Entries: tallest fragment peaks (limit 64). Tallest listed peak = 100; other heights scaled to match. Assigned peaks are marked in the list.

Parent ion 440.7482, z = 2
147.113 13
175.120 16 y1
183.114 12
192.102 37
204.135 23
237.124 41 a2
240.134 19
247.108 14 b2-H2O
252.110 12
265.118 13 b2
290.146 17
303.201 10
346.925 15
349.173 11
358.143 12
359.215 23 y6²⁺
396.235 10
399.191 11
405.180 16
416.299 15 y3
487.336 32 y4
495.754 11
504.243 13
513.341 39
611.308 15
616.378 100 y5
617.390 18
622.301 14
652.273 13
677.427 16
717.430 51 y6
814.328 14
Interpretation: YTEAIKR (99%)
PTMs: none
Chemical formula: C39H65N11O12
Intensity explained: 45%
Protein: Stress-induced-phosphoprotein 1 (STIP1, P31948)
Position in protein: 383-389
Taxon: Homo sapiens
Observed mass: 879.482 Da
Termini: one end was not made by the enzyme
Order not fixed by the main ion series: I5-K6

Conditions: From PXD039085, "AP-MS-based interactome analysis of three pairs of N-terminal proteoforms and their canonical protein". Material from Homo sapiens was analysed. Conditions of this sample: strain: HEK293T; material: cells (anti-FLAG pull-down from lysate); treatment: bait PAIP1-FLAG canonical (full-length). Proteolytic enzyme: trypsin. The instrument was Q Exactive HF, and the fragmentation method was HCD.